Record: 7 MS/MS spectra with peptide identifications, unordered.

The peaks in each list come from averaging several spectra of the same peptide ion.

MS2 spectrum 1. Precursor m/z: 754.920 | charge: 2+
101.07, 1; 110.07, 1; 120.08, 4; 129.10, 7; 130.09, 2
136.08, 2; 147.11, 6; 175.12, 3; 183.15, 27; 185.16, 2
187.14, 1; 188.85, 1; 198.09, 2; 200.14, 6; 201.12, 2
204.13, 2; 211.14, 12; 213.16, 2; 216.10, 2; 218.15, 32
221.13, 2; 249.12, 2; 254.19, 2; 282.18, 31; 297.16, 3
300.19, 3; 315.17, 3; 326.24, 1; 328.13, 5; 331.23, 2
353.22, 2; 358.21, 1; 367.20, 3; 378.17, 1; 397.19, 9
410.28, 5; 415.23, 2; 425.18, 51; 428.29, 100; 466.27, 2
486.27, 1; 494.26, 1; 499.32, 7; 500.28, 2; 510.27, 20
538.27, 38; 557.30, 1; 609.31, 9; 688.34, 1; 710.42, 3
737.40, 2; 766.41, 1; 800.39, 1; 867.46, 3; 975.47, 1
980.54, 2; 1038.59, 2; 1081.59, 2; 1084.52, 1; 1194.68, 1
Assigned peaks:
y1 +K: 147.11
y2 +G: 204.13
y3 +Y: 367.20
y4 +V: 466.27
y7 +SNV: 766.41
y8 +T: 867.46
y9 +I: 980.54
y10 +T: 1081.59
y11 +L: 1194.68
b2 +QS: 216.10
b3 +V: 315.17
y1-H2O: 129.10
y1-NH3: 130.09
b2-H2O: 198.09
b3-H2O: 297.16
a1: 101.07
imm Y: 136.08
Call: QSVLTITSNVVYGK - 0.90

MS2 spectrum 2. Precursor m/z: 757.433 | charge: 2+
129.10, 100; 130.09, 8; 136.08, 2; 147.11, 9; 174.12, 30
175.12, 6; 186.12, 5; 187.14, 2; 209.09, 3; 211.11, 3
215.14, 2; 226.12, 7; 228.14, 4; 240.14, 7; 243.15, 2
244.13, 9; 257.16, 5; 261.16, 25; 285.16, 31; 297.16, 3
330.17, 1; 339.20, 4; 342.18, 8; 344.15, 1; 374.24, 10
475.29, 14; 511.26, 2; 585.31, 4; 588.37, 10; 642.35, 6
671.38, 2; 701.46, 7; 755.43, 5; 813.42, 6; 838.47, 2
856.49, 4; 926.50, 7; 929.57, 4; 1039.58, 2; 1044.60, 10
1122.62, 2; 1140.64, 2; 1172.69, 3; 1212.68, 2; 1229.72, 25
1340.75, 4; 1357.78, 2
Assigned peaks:
y1 +K: 147.11
y2 +N: 261.16
y3 +L: 374.24
y4 +T: 475.29
y5 +L: 588.37
y6 +I: 701.46
y8 +EV: 929.57
y9 +D: 1044.60
y10 +K: 1172.69
y11 +G: 1229.72
y12 +Q: 1357.78
b2 +[Carbamidomethyl]-VQ: 285.16
b3 +G: 342.18
b5 +KD: 585.31
b7 +EV: 813.42
b8 +I: 926.50
b9 +L: 1039.58
b10 +T: 1140.64
y1-NH3: 130.09
y2-H2O: 243.15
y2-NH3: 244.13
y11-NH3: 1212.68
y12-NH3: 1340.75
b10-H2O: 1122.62
a1: 129.10
a2: 257.16
int GK: 186.12
int LT-CO: 187.14
int LT: 215.14
int LN: 228.14
int DEV: 344.15
Call: [Carbamidomethyl]-VQGKDEVILTLNK - 0.99

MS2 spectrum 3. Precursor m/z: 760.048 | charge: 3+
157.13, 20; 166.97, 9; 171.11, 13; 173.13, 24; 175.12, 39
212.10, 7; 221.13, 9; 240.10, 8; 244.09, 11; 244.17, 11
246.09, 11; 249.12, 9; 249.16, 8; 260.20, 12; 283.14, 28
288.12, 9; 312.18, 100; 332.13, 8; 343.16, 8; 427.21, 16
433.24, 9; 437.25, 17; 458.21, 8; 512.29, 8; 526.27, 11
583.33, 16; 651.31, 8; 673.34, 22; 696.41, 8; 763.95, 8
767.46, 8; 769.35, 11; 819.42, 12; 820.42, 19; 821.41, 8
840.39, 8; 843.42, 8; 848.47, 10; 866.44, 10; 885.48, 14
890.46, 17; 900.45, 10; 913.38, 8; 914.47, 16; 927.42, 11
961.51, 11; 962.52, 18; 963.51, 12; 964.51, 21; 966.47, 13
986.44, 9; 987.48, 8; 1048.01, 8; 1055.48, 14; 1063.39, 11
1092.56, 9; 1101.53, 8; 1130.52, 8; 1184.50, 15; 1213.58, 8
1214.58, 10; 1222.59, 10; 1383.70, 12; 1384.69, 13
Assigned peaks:
y1 +R: 175.12
y2 +H: 312.18
y4 +SI: 512.29
y5 +A: 583.33
y6 +I: 696.41
y7 +A: 767.46
y11: 1213.58
y13 +GI: 1383.70
a2: 157.13
y11 iso1: 1214.58
y13 iso1: 1384.69
Call: ALYPCPLHGISEDDAIASIHR - 0.90

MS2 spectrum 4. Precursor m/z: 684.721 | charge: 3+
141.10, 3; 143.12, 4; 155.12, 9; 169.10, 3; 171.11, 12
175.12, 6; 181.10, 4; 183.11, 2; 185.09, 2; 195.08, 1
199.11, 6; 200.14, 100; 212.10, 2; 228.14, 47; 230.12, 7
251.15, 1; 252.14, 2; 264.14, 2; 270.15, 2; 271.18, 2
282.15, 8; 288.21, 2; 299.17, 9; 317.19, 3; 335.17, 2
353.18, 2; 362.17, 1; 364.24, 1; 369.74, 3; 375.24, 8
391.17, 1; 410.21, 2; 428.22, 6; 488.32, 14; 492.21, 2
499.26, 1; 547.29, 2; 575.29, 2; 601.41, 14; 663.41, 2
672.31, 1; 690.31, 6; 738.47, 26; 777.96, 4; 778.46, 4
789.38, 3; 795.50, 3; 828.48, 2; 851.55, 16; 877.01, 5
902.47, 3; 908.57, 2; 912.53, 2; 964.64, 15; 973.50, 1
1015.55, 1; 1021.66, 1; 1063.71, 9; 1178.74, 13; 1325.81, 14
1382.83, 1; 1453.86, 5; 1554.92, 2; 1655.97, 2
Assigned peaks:
y1 +R: 175.12
y2 +L: 288.21
y3 +S: 375.24
y4 +L: 488.32
y5 +I: 601.41
y6 +H: 738.47
y6++: 369.74
y7 +I: 851.55
y8 +L: 964.64
y9 +V: 1063.71
y10 +D: 1178.74
y11 +F: 1325.81
y11++: 663.41
y12 +Q: 1453.86
y13 +T: 1554.92
y13++: 777.96
y14 +T: 1655.97
y14++: 828.48
y15++ +P: 877.01
y16++ +A: 912.53
y2-NH3: 271.18
b3-H2O: 282.15
int APT-H2O: 252.14
int APT: 270.15
int FDV: 362.17
int LIH: 364.24
int QFD: 391.17
int PTTQ: 428.22
int TQFD: 492.21
int PTTQF: 575.29
int PTTQFD: 690.31
y13++ iso1: 778.46
Call: [Carboxymethyl]-GLAPTTQFDVLIHILSLR - 0.99

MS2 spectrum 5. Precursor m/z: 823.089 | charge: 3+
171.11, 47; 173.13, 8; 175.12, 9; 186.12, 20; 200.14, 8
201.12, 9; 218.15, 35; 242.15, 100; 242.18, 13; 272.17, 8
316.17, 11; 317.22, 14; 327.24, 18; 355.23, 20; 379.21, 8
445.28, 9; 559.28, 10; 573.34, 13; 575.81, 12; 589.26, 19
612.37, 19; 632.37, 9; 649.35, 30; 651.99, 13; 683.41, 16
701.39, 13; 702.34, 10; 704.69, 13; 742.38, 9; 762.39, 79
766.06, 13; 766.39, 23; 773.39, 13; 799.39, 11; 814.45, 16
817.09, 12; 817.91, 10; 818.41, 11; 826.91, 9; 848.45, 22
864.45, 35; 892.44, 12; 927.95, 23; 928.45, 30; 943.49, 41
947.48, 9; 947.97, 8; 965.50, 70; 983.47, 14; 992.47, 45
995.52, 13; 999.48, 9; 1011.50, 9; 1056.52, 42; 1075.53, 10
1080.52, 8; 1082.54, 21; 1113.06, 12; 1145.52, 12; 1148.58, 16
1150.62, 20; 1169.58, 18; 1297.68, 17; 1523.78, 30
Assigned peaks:
y2 +AK: 218.15
y3 +V: 317.22
y4 +Q: 445.28
y5 +Q: 573.34
y6 +Q: 701.39
y7 +Y: 864.45
y8 +T: 965.50
y15++: 928.45
y19+++: 766.39
b2 +AV: 171.11
b3 +A: 242.15
b4 +L: 355.23
b6 +KE: 612.37
b7 +A: 683.41
b8 +M: 814.45
b9 +E: 943.49
b11 +PE: 1169.58
b16++: 947.97
y2-H2O: 200.14
y2-NH3: 201.12
y13-H2O++: 818.41
a4: 327.24
precursor-H2O+++: 817.09
int LK: 242.18
Call: AVALKEAMEPEFK[Carboxymethyl]TYQQQVAK - 0.99

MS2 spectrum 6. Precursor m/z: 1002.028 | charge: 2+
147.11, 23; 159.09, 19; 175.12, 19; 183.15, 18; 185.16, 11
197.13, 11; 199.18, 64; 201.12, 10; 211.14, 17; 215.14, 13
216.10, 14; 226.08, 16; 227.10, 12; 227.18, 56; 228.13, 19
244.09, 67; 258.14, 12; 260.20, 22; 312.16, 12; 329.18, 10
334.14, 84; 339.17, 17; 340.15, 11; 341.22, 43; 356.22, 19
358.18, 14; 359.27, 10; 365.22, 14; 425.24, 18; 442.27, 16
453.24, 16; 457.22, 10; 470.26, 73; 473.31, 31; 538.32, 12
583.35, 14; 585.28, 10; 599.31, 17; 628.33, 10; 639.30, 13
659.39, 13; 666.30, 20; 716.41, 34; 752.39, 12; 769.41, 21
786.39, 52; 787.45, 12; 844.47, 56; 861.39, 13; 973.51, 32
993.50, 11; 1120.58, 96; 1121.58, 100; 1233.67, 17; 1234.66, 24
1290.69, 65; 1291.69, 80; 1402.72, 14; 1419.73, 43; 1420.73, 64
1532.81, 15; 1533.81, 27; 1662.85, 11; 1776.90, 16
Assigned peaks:
y1 +K: 147.11
y2 +I: 260.20
y3 +V: 359.27
y4 +N: 473.31
y5 +W: 659.39
y6 +G: 716.41
y7 +A: 787.45
y8 +G: 844.47
y9 +E: 973.51
y10 +F[Deamidated]: 1121.58
y11 +I: 1234.66
y12 +G: 1291.69
y13 +E: 1420.73
y14 +L: 1533.81
y15 +E: 1662.85
y16 +N: 1776.90
b2 +II: 227.18
b3 +N: 341.22
b4 +E: 470.26
b5 +L: 583.35
b7 +EG: 769.41
y13-H2O: 1402.72
b4-NH3: 453.24
b7-NH3: 752.39
a2: 199.18
a4: 442.27
precursor-NH3++: 993.50
int NE-CO: 216.10
int NE-H2O: 226.08
int IN: 228.13
int NE: 244.09
int GWNV: 457.22
imm W: 159.09
Call: IINELEGIF[Deamidated]EGAGWNVIK - 0.99

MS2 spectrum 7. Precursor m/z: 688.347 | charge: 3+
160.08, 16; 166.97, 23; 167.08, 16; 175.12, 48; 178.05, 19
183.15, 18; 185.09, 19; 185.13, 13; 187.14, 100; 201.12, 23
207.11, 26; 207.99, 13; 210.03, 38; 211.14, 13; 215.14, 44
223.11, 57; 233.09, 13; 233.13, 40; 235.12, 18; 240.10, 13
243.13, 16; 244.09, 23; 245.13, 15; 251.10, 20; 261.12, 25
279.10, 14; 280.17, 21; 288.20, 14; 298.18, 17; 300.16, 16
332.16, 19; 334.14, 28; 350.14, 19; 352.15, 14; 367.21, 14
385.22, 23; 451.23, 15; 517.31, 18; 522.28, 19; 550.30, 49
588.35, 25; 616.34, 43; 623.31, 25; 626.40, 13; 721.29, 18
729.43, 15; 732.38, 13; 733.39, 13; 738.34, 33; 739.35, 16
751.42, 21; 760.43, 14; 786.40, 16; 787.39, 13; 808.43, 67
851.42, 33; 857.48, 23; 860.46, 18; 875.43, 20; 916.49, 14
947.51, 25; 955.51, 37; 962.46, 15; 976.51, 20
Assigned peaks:
y1 +R: 175.12
y2 +L: 288.20
y4 +TQ: 517.31
y5 +A: 588.35
y6 +Y: 751.42
y7 +G: 808.43
b4: 451.23
b5 +V: 550.30
b7 +PL: 760.43
b9 +SE: 976.51
b13++: 738.34
y6-H2O++: 367.21
int PLS-H2O: 280.17
int PLS: 298.18
int AEV: 300.16
Call: IHAEVPLSEMF[Deamidated]GYATQLR - 0.99

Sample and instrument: Material from Escherichia coli was analysed. The method of fragmentation was HCD.